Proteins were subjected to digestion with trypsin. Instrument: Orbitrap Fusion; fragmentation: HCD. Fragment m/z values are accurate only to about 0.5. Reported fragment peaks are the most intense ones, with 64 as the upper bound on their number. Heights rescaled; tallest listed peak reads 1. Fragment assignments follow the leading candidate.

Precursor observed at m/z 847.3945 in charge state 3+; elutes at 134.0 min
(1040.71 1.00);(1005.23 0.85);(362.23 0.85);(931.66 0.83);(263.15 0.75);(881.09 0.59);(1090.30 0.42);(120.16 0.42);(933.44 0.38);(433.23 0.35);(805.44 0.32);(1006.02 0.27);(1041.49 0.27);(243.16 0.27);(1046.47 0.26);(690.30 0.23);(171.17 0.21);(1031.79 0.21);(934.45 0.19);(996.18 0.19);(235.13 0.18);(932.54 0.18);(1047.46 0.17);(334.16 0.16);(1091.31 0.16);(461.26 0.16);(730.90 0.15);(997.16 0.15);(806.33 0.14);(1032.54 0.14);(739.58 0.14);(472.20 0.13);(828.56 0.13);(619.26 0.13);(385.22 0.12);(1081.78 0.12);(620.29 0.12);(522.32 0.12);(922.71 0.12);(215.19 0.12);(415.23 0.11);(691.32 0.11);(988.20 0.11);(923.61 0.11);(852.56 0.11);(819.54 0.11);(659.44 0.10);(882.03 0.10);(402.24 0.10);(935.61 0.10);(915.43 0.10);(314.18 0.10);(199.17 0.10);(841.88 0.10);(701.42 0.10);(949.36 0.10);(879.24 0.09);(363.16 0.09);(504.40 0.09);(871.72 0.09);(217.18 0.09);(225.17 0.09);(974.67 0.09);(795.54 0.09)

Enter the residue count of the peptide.
The peptide has 22 residues.

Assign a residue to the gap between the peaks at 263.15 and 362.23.
The spacing comes out at 99.08. That corresponds to valine (V), residue mass 99.07.

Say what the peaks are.
120.16 imm. F, 225.17 y2-H2O, 235.13 a2, 243.16 y2, 263.15 b2, 334.16 a3, 362.23 b3, 363.16 b3 isotope, 461.26 b4, 472.20 y4, 619.26 y5, 690.30 y6, 691.32 y6 isotope, 730.90 y12++, 795.54 y13++ or b14-H2O++, 805.44 y7, 806.33 y7 isotope, 852.56 y14++, 881.09 y15++, 915.43 y8-H2O, 931.66 y16++, 933.44 y8, 1005.23 y17++, 1040.71 y18++, 1046.47 y9, 1047.46 y9 isotope, 1090.30 y19++

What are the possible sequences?
FDVVAFTGNEVEWIKDAFNDHS
Assignment confidence: 99%

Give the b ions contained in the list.
b2, b3 and b4.

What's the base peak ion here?
m/z 1040.71 corresponds to y18++, i.e. the last 18 residues (AFTGNEVEWIKDAFNDHS), charge 2+.

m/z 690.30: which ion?
It is y6 at m/z 690.30: the last 6 residues (AFNDHS), charge 1+.

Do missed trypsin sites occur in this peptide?
missed=1; after K15.